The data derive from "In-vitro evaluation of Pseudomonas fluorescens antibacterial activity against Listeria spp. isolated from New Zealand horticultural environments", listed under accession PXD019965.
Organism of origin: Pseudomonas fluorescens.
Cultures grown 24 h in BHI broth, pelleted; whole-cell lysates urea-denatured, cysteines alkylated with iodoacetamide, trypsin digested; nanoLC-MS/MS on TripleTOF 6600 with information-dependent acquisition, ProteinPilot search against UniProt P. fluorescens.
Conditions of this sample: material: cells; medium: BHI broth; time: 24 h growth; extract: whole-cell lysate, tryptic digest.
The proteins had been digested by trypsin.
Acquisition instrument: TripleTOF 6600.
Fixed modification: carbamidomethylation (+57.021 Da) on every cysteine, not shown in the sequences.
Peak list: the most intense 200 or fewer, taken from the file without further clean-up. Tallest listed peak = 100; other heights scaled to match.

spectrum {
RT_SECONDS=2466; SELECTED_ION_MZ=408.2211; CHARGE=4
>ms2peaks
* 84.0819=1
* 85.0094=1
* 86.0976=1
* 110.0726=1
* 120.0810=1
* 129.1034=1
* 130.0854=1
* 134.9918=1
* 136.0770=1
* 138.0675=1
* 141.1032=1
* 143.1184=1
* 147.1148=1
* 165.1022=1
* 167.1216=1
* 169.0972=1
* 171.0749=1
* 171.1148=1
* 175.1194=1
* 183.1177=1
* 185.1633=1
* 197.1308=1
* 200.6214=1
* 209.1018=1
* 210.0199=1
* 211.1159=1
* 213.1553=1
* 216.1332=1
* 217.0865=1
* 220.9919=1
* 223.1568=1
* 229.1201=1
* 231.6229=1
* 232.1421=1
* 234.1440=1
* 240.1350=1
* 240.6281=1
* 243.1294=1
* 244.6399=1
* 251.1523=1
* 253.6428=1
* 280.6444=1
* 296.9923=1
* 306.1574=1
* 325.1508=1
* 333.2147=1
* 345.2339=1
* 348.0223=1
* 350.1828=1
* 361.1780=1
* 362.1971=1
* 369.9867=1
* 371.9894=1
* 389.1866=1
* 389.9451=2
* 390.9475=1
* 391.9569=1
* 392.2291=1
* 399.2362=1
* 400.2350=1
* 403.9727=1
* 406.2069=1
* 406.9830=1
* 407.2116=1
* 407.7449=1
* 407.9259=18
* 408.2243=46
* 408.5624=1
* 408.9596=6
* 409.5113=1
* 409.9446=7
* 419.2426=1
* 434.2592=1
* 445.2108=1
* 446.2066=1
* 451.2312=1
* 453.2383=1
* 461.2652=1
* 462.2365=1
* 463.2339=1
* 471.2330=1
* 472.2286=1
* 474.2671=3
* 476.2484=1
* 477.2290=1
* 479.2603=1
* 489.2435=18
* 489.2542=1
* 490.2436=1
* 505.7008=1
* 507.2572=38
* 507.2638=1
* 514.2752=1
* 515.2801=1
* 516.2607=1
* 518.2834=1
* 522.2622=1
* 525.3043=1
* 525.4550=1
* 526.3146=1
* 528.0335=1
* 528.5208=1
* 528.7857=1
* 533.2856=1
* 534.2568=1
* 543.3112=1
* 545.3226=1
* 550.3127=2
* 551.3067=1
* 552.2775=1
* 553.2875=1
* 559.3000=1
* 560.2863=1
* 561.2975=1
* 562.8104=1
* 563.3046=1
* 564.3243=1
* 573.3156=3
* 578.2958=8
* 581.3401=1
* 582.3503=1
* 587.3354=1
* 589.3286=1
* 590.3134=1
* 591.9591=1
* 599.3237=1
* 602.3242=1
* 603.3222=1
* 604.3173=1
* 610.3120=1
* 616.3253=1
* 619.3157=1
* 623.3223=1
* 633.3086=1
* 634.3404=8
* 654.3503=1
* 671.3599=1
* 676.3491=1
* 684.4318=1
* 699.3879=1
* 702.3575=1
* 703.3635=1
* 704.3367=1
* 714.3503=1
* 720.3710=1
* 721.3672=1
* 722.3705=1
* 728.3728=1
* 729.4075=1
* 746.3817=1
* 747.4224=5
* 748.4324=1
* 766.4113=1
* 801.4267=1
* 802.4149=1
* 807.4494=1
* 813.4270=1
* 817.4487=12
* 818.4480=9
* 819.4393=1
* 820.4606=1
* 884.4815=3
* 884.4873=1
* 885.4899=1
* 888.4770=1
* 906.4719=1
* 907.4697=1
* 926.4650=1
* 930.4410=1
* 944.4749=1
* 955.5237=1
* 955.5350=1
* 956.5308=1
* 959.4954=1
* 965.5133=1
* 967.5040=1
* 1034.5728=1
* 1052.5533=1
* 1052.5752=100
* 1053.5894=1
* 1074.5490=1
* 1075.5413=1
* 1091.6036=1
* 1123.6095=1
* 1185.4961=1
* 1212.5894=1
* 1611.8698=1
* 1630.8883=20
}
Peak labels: 147.1148 -> y1 +K, 234.1440 -> y2 +S, 333.2147 -> y3 +V, 434.2592 -> y4 +T, 563.3046 -> y5 +E, 634.3404 -> y6 +A, 747.4224 -> y7 +I, 884.4815 -> y8 +H, 955.5237 -> y9 +A, 1052.5752 -> y10 +P, 1123.6095 -> y11 +A, 406.2069 -> b3 +KYN, 507.2572 -> b4 +T, 578.2958 -> b5 +A, 746.3817 -> b7 +PA, 129.1034 -> y1-H2O, 130.0854 -> y1-NH3, 216.1332 -> y2-H2O, 616.3253 -> y6-H2O, 729.4075 -> y7-H2O, 1034.5728 -> y10-H2O, 518.2834 -> y10-NH3++, 604.3173 -> y12-NH3++, 389.1866 -> b3-NH3, 489.2435 -> b4-H2O, 560.2863 -> b5-H2O, 280.6444 -> b5-H2O++, 728.3728 -> b7-H2O, 479.2603 -> a4, 141.1032 -> int(AP-CO), 169.0972 -> int(AP), 209.1018 -> int(AH), 223.1568 -> int(HI-CO), 240.1350 -> int(APA), 251.1523 -> int(HI), 306.1574 -> int(PAH), 419.2426 -> int(PAHI), 451.2312 -> int(HIAE), 619.3157 -> int(PAHIAE), 84.0819 -> K-NH3 immonium, 86.0976 -> L/I immonium, 110.0726 -> H immonium, 136.0770 -> Y immonium, 490.2436 -> b4-H2O isotope, 748.4324 -> y7 isotope, 885.4899 -> y8 isotope, 956.5308 -> y9 isotope
Peptide: KYNTAPAHIAETVSK [0.90]
Precursor error: +1.9 ppm
Bond coverage: 12 of 14
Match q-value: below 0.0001
From protein: Elongation factor G (fusA, C3K2X9)
Location: 684-698
Organism: Pseudomonas fluorescens